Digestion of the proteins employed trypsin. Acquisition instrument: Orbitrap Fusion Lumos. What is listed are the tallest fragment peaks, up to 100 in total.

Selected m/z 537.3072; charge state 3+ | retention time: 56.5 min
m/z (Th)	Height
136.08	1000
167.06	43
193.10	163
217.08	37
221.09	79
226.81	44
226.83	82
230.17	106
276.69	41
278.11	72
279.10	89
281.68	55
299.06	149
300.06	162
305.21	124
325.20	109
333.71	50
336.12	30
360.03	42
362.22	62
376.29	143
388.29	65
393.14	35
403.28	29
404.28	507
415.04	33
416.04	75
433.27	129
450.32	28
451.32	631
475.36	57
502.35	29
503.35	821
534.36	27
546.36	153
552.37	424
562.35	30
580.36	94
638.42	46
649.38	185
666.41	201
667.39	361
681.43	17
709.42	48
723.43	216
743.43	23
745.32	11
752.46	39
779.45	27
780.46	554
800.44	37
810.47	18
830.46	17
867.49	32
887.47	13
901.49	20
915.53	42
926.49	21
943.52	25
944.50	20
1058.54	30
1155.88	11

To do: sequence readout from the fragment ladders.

The 3+ precursor at m/z 537.3072 corresponds to a neutral mass of 1608.900 Da.

y series, reading in from the C-terminus, initial value water plus a proton (19.018):
y1 451.32: +432.30 = K(+304.21)
y2 552.37: +101.05 = T
y3 667.39: +115.02 = D
y4 830.46: +163.07 = Y
y5 887.47: +57.01 = G
y6 944.50: +57.03 = G
MH+ minus the last y ion: 665.41 = a stretch that the mass alone does not identify

Here is the b series, read from the N-terminus and starting from a proton (1.007):
b1 404.28: +403.27 = V with the terminal +304.21
b2 503.35: +99.07 = V
b3 666.41: +163.06 = Y
b4 723.43: +57.02 = G
b5 780.46: +57.03 = G
b6 943.52: +163.06 = Y
b7 1058.54: +115.02 = D
Remainder from the last b ion to MH+ minus water: 533.36 = a gap that could be K(+304.21) + T

(tmtpro)-VVYGGYDTK(tmtpro) matches; calculated mass 1608.901 Da.

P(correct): 0.99
Peak identities:
- Imm-Y, 136.08
- b2+, 503.35
- y1+, 451.32
- b5+, 780.46
- b1+, 404.28
- y2+, 552.37
- y3+, 667.39
- b4+, 723.43
- b3+, 666.41
- y3-H2O+, 649.38
- internal YG-CO, 193.10
- a1+, 376.29
- intact tag, 305.21
- y3-H2O++, 325.20
- internal YD, 279.10
- internal YG, 221.09
- internal YGG, 278.11
- a2+, 475.36
- a3+, 638.42
- a6+, 915.53
- y2++, 276.69
- a5+, 752.46
- internal DT, 217.08
- internal GGYD, 393.14
- internal GYD, 336.12
- b7+, 1058.54
- y2-H2O+, 534.36
- b6+, 943.52
- y6-H2O+, 926.49
- y6+, 944.50
- y4+, 830.46
- y5+, 887.47